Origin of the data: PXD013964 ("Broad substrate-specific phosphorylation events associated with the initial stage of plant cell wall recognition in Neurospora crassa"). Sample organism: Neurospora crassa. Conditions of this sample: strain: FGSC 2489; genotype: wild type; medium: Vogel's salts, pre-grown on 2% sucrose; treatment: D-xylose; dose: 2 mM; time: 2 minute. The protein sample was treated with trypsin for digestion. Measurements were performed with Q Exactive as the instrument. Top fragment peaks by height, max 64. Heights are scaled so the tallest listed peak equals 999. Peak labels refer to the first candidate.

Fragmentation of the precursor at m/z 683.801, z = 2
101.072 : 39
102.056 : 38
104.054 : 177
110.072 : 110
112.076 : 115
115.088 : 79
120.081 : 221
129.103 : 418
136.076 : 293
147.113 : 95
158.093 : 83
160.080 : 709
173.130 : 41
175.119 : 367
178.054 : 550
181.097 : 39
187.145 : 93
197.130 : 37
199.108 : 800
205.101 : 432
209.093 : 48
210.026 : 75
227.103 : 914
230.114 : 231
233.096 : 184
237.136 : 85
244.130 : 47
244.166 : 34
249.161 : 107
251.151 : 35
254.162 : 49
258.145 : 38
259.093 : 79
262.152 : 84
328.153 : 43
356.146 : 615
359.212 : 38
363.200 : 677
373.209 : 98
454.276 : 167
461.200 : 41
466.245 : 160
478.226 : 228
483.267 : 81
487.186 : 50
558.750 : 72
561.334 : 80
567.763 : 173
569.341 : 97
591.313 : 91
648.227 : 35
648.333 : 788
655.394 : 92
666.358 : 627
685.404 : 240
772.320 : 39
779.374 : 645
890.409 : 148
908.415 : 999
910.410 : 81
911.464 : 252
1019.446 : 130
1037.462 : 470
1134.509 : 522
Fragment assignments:
y1 +R 175.119
y2 +S 262.152
y3 +T 363.200
y4 +D 478.226
y5 +I 591.313
y6 +G 648.333
y7 +M 779.374
y8 +E 908.415
y9 +E 1037.462
y10 +P 1134.509
y10++ 567.763
b2 +MT 233.096
y1-NH3 158.093
y4-NH3 461.200
y8-H2O 890.409
y9-H2O 1019.446
y10-H2O++ 558.750
a2 205.101
internal-TP-H2O 181.097
internal-TP 199.108
internal-PE-H2O 209.093
internal-PE 227.103
internal-EE 259.093
internal-TPE 328.153
internal-PEE 356.146
internal-PEEM 487.186
imm(E) 102.056
imm(M) 104.054
Match: MTPEEMGIDTSR - 99%
Molecular formula: C54H91N15O22S2 | Share of listed intensity explained: 62% | Backbone bonds with an ion: 10 of 11 | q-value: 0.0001 | Species: Neurospora crassa